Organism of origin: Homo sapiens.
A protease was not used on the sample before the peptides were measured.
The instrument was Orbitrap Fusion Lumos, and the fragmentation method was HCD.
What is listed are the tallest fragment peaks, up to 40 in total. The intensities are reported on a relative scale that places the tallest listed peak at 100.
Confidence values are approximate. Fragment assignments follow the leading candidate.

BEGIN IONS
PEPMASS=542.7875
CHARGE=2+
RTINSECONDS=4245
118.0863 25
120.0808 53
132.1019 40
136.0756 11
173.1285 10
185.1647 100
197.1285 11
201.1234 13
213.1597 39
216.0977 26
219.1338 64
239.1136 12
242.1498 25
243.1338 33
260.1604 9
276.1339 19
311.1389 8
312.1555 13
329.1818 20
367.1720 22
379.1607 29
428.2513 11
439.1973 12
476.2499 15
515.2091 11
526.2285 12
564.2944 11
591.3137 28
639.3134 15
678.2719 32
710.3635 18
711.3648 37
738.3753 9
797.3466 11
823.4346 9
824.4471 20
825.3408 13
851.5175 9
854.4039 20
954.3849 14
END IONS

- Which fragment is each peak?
  185.1647: a2, 219.1338: y2, 120.0808: immonium F, 213.1597: b2, 379.1607: SQY internal, 591.3137: b5, 216.0977: SQ internal, 118.0863: y1, 329.1818: y3-H2O, 854.4039: y7-H2O, 276.1339: FQ internal, 639.3134: y5-H2O, 476.2499: y4-H2O, 201.1234: y2-H2O, 526.2285: SQYF internal, 439.1973: QYF internal, 136.0756: immonium Y, 428.2513: b4, 738.3753: b6, 311.1389: YF internal

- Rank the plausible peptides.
  1. LVSQYFQTV - 0.99